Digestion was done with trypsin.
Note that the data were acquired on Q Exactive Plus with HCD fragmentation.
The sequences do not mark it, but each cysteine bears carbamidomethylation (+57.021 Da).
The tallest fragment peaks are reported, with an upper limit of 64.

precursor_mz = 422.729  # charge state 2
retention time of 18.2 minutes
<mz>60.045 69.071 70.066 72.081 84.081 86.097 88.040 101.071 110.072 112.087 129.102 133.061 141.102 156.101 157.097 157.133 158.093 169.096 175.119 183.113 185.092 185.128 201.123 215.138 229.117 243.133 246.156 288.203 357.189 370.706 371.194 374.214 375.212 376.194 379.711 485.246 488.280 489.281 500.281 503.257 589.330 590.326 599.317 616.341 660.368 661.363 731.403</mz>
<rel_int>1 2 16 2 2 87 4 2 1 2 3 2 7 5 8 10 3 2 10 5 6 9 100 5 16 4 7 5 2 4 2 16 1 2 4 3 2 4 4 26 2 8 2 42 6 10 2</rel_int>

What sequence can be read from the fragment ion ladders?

The neutral mass calculated from the precursor m/z 422.729 and charge 2+ is 843.443 Da.

The y ions, taken from the C-terminus, build up from water plus a proton (19.018):
y1 175.119: +156.101 = R
y2 246.156: +71.037 = A
y3 374.214: +128.058 = Q
y4 503.257: +129.043 = E
y5 616.341: +113.084 = L/I
Between the last y ion and the whole peptide (MH+): 228.11 = a gap (could be D + L/I, or E + V, or M + P, in either order)

Combined: (228.11 Da)LEQAR. These steps give only the mass of each gap. Each L may be isoleucine.

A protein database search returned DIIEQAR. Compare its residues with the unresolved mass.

228.11: DI, 228.111 by calculation
Peptide mass: 843.445 Da (calculated).

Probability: 99%
Peak annotations:
86.097: L/I immonium
88.040: a1+
101.071: Q immonium
112.087: R-NH3 immonium
158.093: y1-NH3+
175.119: y1+
201.123: a2+
215.138: int. IE-CO
229.117: b2+
243.133: int. IE
246.156: y2+
357.189: y3-NH3+
371.194: int. IEQ
374.214: y3+
485.246: y4-H2O+
503.257: y4+
599.317: y5-NH3+
616.341: y5+